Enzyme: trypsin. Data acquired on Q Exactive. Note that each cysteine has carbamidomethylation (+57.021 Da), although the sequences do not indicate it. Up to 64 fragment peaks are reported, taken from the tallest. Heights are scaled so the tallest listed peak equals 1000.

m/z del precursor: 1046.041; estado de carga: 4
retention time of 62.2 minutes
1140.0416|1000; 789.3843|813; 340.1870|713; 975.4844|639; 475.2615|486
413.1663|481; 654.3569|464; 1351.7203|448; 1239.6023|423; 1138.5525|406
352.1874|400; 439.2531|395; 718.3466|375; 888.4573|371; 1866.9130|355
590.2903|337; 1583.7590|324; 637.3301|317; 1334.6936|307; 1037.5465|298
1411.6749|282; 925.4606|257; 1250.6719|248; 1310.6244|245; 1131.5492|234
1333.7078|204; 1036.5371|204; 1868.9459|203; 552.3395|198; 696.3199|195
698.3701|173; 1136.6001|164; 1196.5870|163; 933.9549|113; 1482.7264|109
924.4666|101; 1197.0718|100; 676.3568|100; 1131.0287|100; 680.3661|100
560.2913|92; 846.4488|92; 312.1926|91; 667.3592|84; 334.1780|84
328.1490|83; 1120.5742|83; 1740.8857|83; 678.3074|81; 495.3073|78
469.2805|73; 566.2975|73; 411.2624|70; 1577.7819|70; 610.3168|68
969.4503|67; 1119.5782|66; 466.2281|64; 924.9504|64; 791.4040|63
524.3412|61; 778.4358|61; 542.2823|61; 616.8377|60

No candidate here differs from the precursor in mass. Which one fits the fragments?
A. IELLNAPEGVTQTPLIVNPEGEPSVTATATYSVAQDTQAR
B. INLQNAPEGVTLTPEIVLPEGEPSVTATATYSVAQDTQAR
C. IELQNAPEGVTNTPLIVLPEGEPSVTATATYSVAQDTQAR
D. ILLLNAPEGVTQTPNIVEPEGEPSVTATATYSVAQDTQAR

B, that is, INLQNAPEGVTLTPEIVLPEGEPSVTATATYSVAQDTQAR. In terms of matched b and y ions, the counts are 16 for A, 21 for B, 16 for C and 15 for D.

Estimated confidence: 99%
Marked peaks: 475.26 is y_4, 590.29 is y_5, 718.35 is y_6, 789.38 is y_7, 888.46 is y_8, 975.48 is y_9, 1138.55 is y_10, 1239.60 is y_11, 1310.62 is y_12, 1411.67 is y_13, 1482.73 is y_14, 1583.76 is y_15, 1866.91 is y_18, 933.95 is y_18^2, 1140.04 is y_22^2, 1196.59 is y_23^2, 469.28 is b_4, 654.36 is b_6, 1036.54 is b_10, 1250.67 is b_12, 1351.72 is b_13, 924.95 is y_18-18^2, 925.46 is y_18-17^2, 1131.03 is y_22-18^2, 566.30 is b_5-17, 637.33 is b_6-17, 1119.58 is b_11-18, 1120.57 is b_11-17, 1333.71 is b_13-18, 1334.69 is b_13-17, 312.19 is int LTP, 328.15 is int TPE, 340.19 is int PEI, 413.17 is int PEGE, 439.25 is int PEIV, 552.34 is int PEIVL